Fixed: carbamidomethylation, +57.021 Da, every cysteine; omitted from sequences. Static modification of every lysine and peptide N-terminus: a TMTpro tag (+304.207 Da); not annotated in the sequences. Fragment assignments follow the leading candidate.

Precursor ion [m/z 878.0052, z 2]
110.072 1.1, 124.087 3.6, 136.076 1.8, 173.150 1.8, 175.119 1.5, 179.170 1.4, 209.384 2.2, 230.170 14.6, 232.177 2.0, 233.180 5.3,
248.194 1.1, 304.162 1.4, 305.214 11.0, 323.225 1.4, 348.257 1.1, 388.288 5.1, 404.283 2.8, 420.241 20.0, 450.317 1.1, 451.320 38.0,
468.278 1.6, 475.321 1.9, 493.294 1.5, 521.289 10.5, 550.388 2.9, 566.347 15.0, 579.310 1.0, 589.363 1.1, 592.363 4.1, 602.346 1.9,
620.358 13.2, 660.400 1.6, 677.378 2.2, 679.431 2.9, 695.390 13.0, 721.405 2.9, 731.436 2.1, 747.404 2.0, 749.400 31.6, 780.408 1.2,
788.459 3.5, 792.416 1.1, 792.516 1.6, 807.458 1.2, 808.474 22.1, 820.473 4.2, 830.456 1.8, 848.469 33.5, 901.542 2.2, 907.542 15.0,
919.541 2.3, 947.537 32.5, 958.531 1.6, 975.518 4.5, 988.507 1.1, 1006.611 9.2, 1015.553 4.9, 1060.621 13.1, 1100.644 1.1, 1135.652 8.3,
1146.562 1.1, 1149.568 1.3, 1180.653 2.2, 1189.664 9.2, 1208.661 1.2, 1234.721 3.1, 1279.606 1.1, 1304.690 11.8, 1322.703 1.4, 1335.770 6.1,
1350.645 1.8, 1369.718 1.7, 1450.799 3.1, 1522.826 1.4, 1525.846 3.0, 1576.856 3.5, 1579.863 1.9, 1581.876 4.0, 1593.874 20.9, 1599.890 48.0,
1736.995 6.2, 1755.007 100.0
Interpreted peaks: 451.320 [y1 +K] | 566.347 [y2 +D] | 695.390 [y3 +E] | 808.474 [y4 +L] | 907.542 [y5 +V] | 1006.611 [y6 +V] | 1135.652 [y7 +E] | 1234.721 [y8 +V] | 1335.770 [y9 +T] | 420.241 [b1 +D] | 521.289 [b2 +T] | 620.358 [b3 +V] | 749.400 [b4 +E] | 848.469 [b5 +V] | 947.537 [b6 +V] | 1060.621 [b7 +L] | 1189.664 [b8 +E] | 1304.690 [b9 +D] | 677.378 [y3-H2O] | 602.346 [b3-H2O] | 830.456 [b5-H2O] | 493.294 [a2] | 592.363 [a3] | 721.405 [a4] | 820.473 [a5] | 919.541 [a6] | 1755.007 [parent] | 305.214 [whole tag]
Assignment: DTVEVVLEDK
Reliability: 0.99
Other contenders: -
Molecular formula: C65[13C]14H133N13[15N]4O26
Matched intensity: 69%
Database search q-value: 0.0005
Taxon: Python bivittatus
Measured neutral mass: 1753.996 Da
Stretches of unproven order: none

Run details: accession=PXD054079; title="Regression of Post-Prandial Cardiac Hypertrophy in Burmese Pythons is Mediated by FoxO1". The material is from Python bivittatus. Sample details: material: heart ventricle tissue; mixed: pooled feeding timepoints (TMT multiplex). Protein cleavage by trypsin. The instrument was Q Exactive HF-X. Note that fragments of known charge are reported as if singly charged.